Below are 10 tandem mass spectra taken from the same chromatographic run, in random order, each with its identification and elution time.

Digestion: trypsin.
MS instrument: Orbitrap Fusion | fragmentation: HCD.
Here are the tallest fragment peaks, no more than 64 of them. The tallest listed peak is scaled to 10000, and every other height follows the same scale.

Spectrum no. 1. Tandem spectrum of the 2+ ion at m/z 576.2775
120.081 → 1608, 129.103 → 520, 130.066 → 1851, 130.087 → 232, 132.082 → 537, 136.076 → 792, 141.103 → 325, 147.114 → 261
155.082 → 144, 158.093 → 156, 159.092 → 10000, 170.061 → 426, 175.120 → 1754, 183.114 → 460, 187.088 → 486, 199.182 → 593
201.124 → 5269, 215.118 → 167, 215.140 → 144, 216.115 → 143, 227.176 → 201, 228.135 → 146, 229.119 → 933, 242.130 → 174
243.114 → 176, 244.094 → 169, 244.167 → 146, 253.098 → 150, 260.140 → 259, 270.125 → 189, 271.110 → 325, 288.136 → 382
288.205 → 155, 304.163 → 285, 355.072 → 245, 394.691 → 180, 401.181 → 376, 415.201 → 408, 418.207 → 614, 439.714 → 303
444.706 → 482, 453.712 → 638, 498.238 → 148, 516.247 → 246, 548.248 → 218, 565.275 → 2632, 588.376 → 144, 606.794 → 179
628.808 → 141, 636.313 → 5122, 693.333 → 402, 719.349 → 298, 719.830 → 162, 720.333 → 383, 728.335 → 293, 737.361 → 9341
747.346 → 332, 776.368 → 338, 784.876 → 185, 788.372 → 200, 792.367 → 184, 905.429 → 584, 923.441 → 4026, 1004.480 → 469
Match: DLWTAFNER
Match confidence: 99%
Labelled peaks:
  159.092 Imm-W
  737.361 y6
  201.124 a2
  636.313 y5
  923.441 y7
  565.275 y4
  175.120 y1
  120.081 Imm-F
  229.119 b2
  453.712 y7-NH3(2+)
  418.207 y3
  905.429 y7-H2O
  415.201 b3
  720.333 y6-NH3
  288.136 int WT
  401.181 y3-NH3
  719.349 y6-H2O
  304.163 y2
  260.140 int WT-CO
  516.247 b4
  548.248 y4-NH3
  270.125 int WT-H2O
  244.094 int NE
  158.093 y1-NH3
  498.238 b4-H2O
RT (min): 60.9

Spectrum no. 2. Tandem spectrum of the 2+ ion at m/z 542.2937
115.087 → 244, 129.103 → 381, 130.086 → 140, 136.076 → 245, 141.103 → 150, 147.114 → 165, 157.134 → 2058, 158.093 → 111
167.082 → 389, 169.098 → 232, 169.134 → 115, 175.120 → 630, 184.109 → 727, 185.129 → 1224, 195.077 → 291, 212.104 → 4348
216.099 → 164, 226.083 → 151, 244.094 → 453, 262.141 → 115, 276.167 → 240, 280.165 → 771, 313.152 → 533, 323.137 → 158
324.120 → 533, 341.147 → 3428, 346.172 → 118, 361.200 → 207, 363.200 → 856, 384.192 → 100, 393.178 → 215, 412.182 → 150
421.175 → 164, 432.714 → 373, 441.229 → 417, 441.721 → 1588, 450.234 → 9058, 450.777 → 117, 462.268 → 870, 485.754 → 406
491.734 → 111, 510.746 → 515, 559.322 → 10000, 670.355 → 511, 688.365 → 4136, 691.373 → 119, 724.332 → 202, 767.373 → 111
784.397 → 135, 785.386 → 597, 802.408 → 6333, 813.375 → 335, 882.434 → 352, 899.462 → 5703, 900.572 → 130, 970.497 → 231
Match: LAPNEPVSTR
Match confidence: 99%
Labelled peaks:
  559.322 y5
  450.234 y8(2+)
  802.408 y7
  899.462 y8
  212.104 int PN
  688.365 y6
  341.147 int PNE
  157.134 a2
  441.721 y8-NH3(2+)
  185.129 b2
  462.268 y4
  363.200 y3
  280.165 y5(2+)
  184.109 int PN-CO
  175.120 y1
  785.386 y7-NH3
  670.355 y6-H2O
  244.094 int NE
  441.229 y8-H2O(2+)
  485.754 y9(2+)
  882.434 y8-NH3
  276.167 y2
  169.098 int AP
  970.497 y9
  216.099 int NE-CO
  323.137 int PNE-H2O
  226.083 int NE-H2O
  412.182 int APNE
  141.103 int AP-CO
  784.397 y7-H2O
  346.172 y3-NH3
  158.093 y1-NH3
RT (min): 32.7

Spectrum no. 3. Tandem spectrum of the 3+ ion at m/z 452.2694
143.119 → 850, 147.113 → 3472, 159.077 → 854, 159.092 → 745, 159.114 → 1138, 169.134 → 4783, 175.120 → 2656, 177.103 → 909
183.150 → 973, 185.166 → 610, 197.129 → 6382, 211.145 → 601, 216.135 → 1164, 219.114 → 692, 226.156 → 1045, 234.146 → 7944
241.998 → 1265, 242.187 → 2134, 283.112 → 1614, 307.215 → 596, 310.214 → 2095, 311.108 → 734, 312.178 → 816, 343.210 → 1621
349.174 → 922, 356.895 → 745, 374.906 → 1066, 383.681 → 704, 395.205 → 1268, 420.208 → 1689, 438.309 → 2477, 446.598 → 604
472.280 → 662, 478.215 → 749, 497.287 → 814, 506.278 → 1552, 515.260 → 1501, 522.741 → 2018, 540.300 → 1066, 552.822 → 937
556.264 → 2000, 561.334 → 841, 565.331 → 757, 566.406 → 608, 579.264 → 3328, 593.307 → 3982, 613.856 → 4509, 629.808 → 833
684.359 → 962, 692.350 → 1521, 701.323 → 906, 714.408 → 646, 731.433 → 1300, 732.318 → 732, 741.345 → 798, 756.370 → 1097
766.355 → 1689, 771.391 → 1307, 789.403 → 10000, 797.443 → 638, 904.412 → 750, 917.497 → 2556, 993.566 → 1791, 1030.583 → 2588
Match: KPVIKPLTEDSK
Match confidence: 99%
Labelled peaks:
  789.403 y7
  234.146 y2
  197.129 int PV
  169.134 int PV-CO
  613.856 y11(2+)
  147.113 y1
  579.264 y5
  1030.583 y9
  917.497 y8
  438.309 b4
  242.187 int IK
  310.214 int PVI
  556.264 int PLTED
  692.350 y6
  771.391 y7-H2O
  395.205 y7(2+)
  216.135 y2-H2O
  226.156 b2
  552.822 b10-NH3(2+)
  349.174 y3
  561.334 b10(2+)
  565.331 y10(2+)
  478.215 y4
  566.406 b5
  446.598 precursor-NH3(3+)
  211.145 b4-NH3(2+)
  307.215 b3-H2O
RT (min): 32.6

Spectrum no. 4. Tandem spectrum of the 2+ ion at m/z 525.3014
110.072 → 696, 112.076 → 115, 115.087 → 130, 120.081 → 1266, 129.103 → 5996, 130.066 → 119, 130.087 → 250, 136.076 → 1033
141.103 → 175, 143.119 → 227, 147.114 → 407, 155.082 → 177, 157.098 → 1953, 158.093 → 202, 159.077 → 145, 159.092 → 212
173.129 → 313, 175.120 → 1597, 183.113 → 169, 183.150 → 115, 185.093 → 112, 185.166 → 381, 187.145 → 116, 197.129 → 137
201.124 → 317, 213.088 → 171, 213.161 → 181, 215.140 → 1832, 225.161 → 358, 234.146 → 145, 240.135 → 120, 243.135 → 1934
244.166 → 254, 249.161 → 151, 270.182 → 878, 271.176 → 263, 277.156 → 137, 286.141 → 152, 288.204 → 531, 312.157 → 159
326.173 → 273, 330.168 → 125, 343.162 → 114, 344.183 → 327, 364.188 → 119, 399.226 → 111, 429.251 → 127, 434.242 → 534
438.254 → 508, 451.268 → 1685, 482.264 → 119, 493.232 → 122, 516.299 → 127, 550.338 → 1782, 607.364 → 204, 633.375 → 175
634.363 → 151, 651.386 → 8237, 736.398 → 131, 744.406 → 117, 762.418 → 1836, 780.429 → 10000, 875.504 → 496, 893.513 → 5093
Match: GVIETVYLR
Match confidence: 99%
Labelled peaks:
  780.429 y6
  651.386 y5
  129.103 a2
  893.513 y7
  157.098 b2
  243.135 int IE
  215.140 int IE-CO
  550.338 y4
  451.268 y3
  175.120 y1
  136.076 Imm-Y
  270.182 b3
  434.242 y3-NH3
  288.204 y2
  438.254 y7-H2O(2+)
  185.166 int VI-CO
  344.183 int IET
  201.124 int TV
  173.129 int TV-CO
  326.173 int IET-H2O
  271.176 y2-NH3
  158.093 y1-NH3
  213.161 int VI
  633.375 y5-H2O
  183.113 int TV-H2O
  312.157 int ETV-H2O
  634.363 y5-NH3
  249.161 int YL-CO
  277.156 int YL
  516.299 precursor-H2O(2+)
  330.168 int ETV
  493.232 int ETVY
  482.264 b5-H2O
  364.188 int TVY
  399.226 b4
RT (min): 51.4

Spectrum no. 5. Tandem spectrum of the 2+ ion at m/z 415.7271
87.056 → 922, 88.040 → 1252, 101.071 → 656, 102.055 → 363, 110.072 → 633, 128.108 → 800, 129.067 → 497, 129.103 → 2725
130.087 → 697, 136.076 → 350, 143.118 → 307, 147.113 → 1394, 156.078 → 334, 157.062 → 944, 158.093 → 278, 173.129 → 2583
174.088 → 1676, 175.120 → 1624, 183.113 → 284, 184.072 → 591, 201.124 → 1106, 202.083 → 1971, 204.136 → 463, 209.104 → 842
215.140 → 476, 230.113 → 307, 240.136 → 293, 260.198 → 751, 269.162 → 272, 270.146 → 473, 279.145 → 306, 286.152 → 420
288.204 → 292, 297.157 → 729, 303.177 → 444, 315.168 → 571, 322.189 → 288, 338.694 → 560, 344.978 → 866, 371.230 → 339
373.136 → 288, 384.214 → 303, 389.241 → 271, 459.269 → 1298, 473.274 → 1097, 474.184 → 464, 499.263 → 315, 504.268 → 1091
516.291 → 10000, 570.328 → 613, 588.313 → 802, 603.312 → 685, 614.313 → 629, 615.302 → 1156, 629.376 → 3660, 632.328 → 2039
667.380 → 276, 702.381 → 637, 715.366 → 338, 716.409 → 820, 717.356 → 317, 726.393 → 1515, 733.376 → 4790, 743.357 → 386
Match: NSIGGVQR
Match confidence: 99%
Labelled peaks:
  516.291 y5
  629.376 y6
  202.083 b2
  174.088 a2
  175.120 y1
  459.269 y4
  87.056 a1
  716.409 y7
  297.157 b3-H2O
  101.071 Imm-Q
  184.072 b2-H2O
  315.168 b3
  303.177 y2
  286.152 y2-NH3
  499.263 y5-NH3
  158.093 y1-NH3
Likely co-fragmented peptide: AHLKEPPPAASK (3+, m/z 415.90): y1 147.113, b2 209.104, b3 322.189, y5 473.274, y6 570.328, y7 667.380
RT (min): 27.1

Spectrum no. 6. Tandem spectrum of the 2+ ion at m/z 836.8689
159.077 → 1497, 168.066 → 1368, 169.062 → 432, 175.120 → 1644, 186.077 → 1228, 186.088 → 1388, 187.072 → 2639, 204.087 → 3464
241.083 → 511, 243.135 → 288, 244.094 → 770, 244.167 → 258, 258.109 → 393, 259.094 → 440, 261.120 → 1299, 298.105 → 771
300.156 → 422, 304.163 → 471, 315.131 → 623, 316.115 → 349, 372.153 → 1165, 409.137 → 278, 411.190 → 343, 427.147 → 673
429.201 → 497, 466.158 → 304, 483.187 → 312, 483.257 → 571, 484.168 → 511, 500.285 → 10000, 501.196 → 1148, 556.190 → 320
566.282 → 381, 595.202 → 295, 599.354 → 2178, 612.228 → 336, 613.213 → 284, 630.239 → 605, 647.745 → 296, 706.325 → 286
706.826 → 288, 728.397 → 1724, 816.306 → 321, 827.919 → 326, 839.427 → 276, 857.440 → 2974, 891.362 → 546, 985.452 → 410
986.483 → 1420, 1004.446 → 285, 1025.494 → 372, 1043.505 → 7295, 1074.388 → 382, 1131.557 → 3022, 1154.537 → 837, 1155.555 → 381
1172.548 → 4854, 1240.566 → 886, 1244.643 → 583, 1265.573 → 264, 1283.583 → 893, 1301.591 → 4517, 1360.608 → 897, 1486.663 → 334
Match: DAGQEEGEEEVPVER
Match confidence: 99%
Labelled peaks:
  500.285 y4
  1043.505 y9
  1172.548 y10
  1301.591 y11
  857.440 y7
  187.072 b2
  599.354 y5
  728.397 y6
  175.120 y1
  159.077 a2
  986.483 y8
  186.088 int GQ
  372.153 b4
  501.196 b5
  1283.583 y11-H2O
  1154.537 y10-H2O
  298.105 int EEG-H2O
  244.094 b3
  315.131 int GQE
  630.239 b6
  483.257 y4-NH3
  484.168 b5-NH3
  241.083 int EE-H2O
  304.163 y2
  259.094 int EE
  169.062 b2-H2O
  258.109 int QE
  1074.388 b10
  1025.494 y9-H2O
  316.115 int EEG
  612.228 b6-H2O
  1486.663 y13
  816.306 b8
  483.187 b5-H2O
  706.826 y12-H2O(2+) iso1
  706.325 y12-H2O(2+)
  613.213 b6-NH3
  839.427 y7-H2O
RT (min): 38.3

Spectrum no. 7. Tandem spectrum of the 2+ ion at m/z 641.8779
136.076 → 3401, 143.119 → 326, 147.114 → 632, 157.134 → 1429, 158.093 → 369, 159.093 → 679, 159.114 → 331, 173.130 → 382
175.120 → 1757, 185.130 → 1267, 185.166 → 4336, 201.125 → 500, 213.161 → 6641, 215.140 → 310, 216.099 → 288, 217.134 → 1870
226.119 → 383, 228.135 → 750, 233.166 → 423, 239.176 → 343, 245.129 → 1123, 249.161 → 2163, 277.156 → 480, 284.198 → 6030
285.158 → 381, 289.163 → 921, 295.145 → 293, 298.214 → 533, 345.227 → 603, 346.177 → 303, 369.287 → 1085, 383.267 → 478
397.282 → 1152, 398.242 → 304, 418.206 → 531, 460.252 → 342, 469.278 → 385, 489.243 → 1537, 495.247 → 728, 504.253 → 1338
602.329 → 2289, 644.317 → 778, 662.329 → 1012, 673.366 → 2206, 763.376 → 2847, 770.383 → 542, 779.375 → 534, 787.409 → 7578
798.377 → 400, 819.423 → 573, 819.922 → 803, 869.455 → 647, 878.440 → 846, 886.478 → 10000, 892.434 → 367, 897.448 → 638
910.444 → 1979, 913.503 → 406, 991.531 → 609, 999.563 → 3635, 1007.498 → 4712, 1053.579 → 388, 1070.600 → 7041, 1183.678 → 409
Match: VLAIVNALAENR
Match confidence: 99%
Labelled peaks:
  886.478 y8
  787.409 y7
  1070.600 y10
  213.161 b2
  284.198 b3
  185.166 a2
  999.563 y9
  602.329 y5
  673.366 y6
  175.120 y1
  489.243 y4
  157.134 int LA-CO
  185.130 int LA
  397.282 b4
  369.287 a4
  289.163 y2
  869.455 y8-NH3
  770.383 y7-NH3
  298.214 int LAI
  418.206 y3
  1183.678 y11
  1053.579 y10-NH3
  285.158 int VNA
  158.093 y1-NH3
  398.242 int AIVN
RT (min): 60.7

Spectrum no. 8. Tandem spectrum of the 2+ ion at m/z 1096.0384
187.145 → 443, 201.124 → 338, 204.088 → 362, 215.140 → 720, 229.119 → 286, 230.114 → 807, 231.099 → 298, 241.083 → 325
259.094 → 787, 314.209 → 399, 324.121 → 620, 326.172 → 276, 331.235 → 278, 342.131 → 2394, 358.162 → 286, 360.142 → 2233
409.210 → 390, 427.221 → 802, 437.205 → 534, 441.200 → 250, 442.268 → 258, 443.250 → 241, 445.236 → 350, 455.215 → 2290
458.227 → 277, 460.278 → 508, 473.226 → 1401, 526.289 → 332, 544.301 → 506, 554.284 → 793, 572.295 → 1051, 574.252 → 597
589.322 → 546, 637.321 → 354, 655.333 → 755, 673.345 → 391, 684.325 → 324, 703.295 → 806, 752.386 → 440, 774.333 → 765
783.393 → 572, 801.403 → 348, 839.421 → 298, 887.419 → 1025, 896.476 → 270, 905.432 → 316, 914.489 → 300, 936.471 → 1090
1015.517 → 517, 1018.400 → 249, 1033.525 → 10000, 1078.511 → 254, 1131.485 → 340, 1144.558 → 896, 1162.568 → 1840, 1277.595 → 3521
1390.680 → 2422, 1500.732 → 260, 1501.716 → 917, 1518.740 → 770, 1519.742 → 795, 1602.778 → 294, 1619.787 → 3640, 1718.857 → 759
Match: EETLVTQIDEPPSYEEALK
Match confidence: 99%
Labelled peaks:
  1033.525 y9
  1619.787 y14
  1277.595 y11
  1390.680 y12
  342.131 b3-H2O
  455.215 b4-H2O
  360.142 b3
  1162.568 y10
  473.226 b4
  936.471 y8
  572.295 b5
  1501.716 y13-NH3
  1144.558 y10-H2O
  230.114 int TQ
  703.295 int PPSYEE
  1519.742 y13 iso1
  554.284 b5-H2O
  259.094 b2
  1518.740 y13
  1718.857 y15
  655.333 b6-H2O
  215.140 int TL
  574.252 int PPSYE
  783.393 b7-H2O
  589.322 y5
  1015.517 y9-H2O
  460.278 y4
  544.301 a5
  187.145 int TL-CO
  752.386 y6
  314.209 y3-NH3
  673.345 b6
  801.403 b7
  201.124 int VT
  241.083 b2-H2O
  914.489 b8
  231.099 a2
  839.421 y7
  358.162 int IDE
  229.119 int ID
  331.235 y3
  458.227 int TQID
  896.476 b8-H2O
  1500.732 y13-H2O
  442.268 y4-H2O
  443.250 y4-NH3
RT (min): 58.6

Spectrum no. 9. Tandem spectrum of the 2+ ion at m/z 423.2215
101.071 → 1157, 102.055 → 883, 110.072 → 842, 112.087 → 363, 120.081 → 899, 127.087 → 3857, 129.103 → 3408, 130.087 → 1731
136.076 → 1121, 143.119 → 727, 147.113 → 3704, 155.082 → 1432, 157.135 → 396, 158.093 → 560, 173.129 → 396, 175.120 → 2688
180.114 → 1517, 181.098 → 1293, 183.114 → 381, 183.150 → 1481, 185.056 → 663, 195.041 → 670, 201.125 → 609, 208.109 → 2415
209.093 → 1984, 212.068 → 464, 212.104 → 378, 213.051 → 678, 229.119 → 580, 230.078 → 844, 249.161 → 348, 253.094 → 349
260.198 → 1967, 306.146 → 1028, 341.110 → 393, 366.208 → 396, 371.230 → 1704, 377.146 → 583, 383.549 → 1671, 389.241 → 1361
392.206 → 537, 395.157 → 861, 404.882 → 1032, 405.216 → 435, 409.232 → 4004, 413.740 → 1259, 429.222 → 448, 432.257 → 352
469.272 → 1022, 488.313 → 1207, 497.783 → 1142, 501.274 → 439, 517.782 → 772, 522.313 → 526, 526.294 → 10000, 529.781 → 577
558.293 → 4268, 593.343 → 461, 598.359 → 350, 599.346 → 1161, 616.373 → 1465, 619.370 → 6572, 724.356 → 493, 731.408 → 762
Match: DNQVELK
Match confidence: 99%
Labelled peaks:
  147.113 y1
  129.103 y1-H2O
  260.198 y2
  130.087 y1-NH3
  371.230 y3-H2O
  616.373 y5
  389.241 y3
  488.313 y4
  599.346 y5-NH3
  101.071 Imm-Q
  102.055 Imm-E
  230.078 b2
  213.051 b2-NH3
  212.068 b2-H2O
  341.110 b3-NH3
  598.359 y5-H2O
RT (min): 29.5

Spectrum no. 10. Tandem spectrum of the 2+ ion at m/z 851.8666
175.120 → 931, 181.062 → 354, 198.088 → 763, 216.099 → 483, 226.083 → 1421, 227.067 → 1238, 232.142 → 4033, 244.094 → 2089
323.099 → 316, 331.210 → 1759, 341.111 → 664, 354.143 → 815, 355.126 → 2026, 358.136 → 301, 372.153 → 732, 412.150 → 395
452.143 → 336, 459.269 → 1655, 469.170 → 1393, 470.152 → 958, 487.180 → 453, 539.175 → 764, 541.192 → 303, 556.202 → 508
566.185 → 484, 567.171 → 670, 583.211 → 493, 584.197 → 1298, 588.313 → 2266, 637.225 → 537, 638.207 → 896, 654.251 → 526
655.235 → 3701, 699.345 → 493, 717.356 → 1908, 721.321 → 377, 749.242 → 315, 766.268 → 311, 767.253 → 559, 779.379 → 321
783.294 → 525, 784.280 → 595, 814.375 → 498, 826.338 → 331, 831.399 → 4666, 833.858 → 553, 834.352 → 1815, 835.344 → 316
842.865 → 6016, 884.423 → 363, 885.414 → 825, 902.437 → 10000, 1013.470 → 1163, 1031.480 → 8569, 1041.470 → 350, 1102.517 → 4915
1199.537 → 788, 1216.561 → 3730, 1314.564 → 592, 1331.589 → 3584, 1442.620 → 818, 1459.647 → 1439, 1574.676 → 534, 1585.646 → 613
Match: QDQDNAEANEEQVGR
Match confidence: 99%
Labelled peaks:
  902.437 y8
  1031.480 y9
  842.865 precursor-H2O(2+)
  1102.517 y10
  831.399 y7
  232.142 y2
  1216.561 y11
  655.235 b6-NH3
  1331.589 y12
  588.313 y5
  244.094 b2
  355.126 b3-NH3
  717.356 y6
  331.210 y3
  459.269 y4
  1459.647 y13
  226.083 b2-H2O
  469.170 b4-H2O
  584.197 b5-NH3
  227.067 b2-NH3
  1013.470 y9-H2O
  470.152 b4-NH3
  175.120 y1
  885.414 y8-NH3
  1442.620 y13-NH3
  354.143 b3-H2O
  1199.537 y11-NH3
  372.153 b3
  784.280 b7-NH3
  1314.564 y12-NH3
  1574.676 y14
  654.251 b6-H2O
  783.294 b7-H2O
  814.375 y7-NH3
  699.345 y6-H2O
  583.211 b5-H2O
  216.099 a2
  487.180 b4
  721.321 y13-H2O(2+)
  884.423 y8-H2O
  358.136 int QDN
RT (min): 29.3